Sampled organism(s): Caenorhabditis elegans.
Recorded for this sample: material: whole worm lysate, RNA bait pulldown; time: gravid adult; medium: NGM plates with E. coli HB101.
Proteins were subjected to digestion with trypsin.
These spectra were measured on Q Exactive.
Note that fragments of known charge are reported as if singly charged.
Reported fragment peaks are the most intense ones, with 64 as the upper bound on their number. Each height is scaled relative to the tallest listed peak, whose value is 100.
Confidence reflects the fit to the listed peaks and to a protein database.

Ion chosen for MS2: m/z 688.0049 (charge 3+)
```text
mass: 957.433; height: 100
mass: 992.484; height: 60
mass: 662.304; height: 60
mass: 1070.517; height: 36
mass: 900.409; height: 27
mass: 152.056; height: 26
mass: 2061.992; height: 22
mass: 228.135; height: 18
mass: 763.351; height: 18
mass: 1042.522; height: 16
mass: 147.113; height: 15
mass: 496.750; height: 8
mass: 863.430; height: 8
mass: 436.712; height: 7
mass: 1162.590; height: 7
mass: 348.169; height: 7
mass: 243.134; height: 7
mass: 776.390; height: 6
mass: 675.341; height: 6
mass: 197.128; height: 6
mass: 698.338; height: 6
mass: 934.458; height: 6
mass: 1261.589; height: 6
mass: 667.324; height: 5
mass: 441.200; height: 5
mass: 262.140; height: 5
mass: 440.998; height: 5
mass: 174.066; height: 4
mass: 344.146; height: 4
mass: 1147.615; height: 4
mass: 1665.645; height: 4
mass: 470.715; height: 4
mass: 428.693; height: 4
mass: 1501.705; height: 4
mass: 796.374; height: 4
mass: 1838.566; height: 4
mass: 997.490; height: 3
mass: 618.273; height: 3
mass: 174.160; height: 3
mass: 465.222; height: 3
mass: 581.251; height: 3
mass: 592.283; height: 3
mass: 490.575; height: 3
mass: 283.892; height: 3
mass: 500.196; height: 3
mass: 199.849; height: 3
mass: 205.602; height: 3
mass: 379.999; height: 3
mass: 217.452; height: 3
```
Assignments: 147.113 -> y1; 262.140 -> y2; 667.324 -> y5; 796.374 -> y6; 992.484 -> y8; 496.750 -> y8^2+; 1162.590 -> y10; 662.304 -> b5; 763.351 -> b6; 900.409 -> b7; 957.433 -> b8; 1070.517 -> b9; 698.338 -> b12^2+; 1042.522 -> a9; 2061.992 -> precursor; 197.128 -> int. PV; 243.134 -> int. EI; 618.273 -> int. PVEYE
Peptide call: RFGWDTHGLPVEYEIDK (prob. 0.99)
Formula: C95H136N24O28 | Calculated mass: 2060.9956 Da | Bond coverage: 9 of 16 | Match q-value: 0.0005 | Stretches of unproven order: R1-D5, P10-V11, Y13-I15